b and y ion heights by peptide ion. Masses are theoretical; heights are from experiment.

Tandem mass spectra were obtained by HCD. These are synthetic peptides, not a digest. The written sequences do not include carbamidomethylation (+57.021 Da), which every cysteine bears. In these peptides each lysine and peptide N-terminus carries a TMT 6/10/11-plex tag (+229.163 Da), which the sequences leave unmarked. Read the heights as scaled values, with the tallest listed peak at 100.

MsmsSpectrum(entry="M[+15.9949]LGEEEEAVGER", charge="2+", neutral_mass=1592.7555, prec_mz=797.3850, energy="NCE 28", masses=[175.12, 361.18, 377.21, 490.29, 531.29, 660.33, 676.35, 789.37, 918.42, 934.44, 1063.48, 1104.48, 1134.52, 1217.56, 1233.59, 1419.65], heights=[86, 20, 92, 39, 100, 56, 26, 35, 64, 26, 62, 64, 27, 73, 44, 29], annotation=["y1", "y3", "b1", "b2", "y5", "y6", "b4", "y7", "y8", "b6", "b7", "y10", "b8", "y11", "b9", "b11"])

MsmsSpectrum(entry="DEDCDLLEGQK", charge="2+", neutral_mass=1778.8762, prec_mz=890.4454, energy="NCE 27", masses=[345.20, 376.28, 474.24, 504.33, 561.36, 589.27, 690.40, 749.30, 803.48, 864.32, 916.57, 977.41, 1031.59, 1090.49, 1191.62, 1219.54, 1276.56, 1306.65, 1404.61, 1435.69], heights=[28, 37, 21, 10, 79, 78, 36, 6, 26, 100, 76, 23, 6, 22, 43, 35, 6, 10, 9, 8], annotation=["b1", "y1", "b2", "y2", "y3", "b3", "y4", "b4", "y5", "b5", "y6", "b6", "y7", "b7", "y8", "b8", "b9", "y9", "b10", "y10"])

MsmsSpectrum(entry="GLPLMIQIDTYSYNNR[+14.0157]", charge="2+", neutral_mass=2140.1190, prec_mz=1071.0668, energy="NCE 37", masses=[189.13, 287.19, 303.18, 400.28, 417.22, 497.33, 610.41, 667.32, 741.45, 854.54, 931.43, 982.60, 1046.45, 1095.68, 1159.54, 1210.71, 1287.60, 1311.75, 1400.68, 1531.72, 1741.86], heights=[27, 89, 6, 100, 5, 10, 41, 8, 50, 22, 52, 15, 14, 5, 9, 5, 19, 6, 11, 6, 10], annotation=["y1", "b1", "y2", "b2", "y3", "b3", "b4", "y5", "b5", "b6", "y7", "b7", "y8", "b8", "y9", "b9", "y10", "b10", "y11", "y12", "y14"])

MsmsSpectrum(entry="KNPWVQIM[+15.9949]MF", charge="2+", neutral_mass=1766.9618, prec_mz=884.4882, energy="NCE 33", masses=[166.09, 297.13, 444.16, 542.34, 557.25, 587.43, 606.37, 662.91, 701.47, 736.43, 798.52, 801.95, 984.60, 1083.67, 1211.73, 1324.81], heights=[2, 4, 5, 36, 2, 8, 100, 50, 14, 28, 2, 7, 8, 15, 13, 3], annotation=["y1", "y2", "y3", "b5++", "y4", "b1", "b6++", "b7++", "b2", "b8++", "b3", "b9++", "b4", "b5", "b6", "b7"])

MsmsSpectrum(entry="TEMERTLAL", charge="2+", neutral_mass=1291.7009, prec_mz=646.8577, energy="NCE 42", masses=[132.10, 203.14, 287.19, 331.22, 438.73, 460.26, 489.25, 545.79, 573.37, 581.31, 591.30, 702.41, 720.34, 833.45, 962.50, 977.49, 1090.58], heights=[32, 39, 13, 38, 56, 99, 21, 24, 46, 28, 100, 7, 92, 35, 21, 7, 4], annotation=["y1", "y2", "y5++", "b1", "b5++", "b2", "b6++", "b7++", "y5", "b8++", "b3", "y6", "b4", "y7", "y8", "b6", "b7"])